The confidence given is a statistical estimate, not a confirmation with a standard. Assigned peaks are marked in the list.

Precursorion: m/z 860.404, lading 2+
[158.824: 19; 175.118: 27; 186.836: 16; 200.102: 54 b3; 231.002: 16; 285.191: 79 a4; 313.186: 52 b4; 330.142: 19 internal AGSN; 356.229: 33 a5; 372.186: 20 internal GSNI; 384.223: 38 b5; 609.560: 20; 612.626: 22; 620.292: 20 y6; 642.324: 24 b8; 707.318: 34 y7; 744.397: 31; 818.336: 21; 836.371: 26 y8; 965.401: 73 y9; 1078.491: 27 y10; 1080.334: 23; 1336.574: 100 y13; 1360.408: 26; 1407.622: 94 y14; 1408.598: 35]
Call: AAGLAGSNIEESTGEEGK
Reliability: 0.90
Mods: none
Bond coverage: 8 of 17
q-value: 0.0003
Source protein: Protein RecA (recA, O67905)
Protein positions: 328-345
Neutral mass: 1718.793 Da

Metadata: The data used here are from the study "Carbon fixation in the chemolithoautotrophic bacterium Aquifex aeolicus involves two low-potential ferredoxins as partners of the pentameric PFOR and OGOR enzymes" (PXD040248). Sample source (organism): Aquifex aeolicus. Proteins were subjected to digestion with trypsin. Spectra were acquired by HCD fragmentation; the instrument was Q Exactive.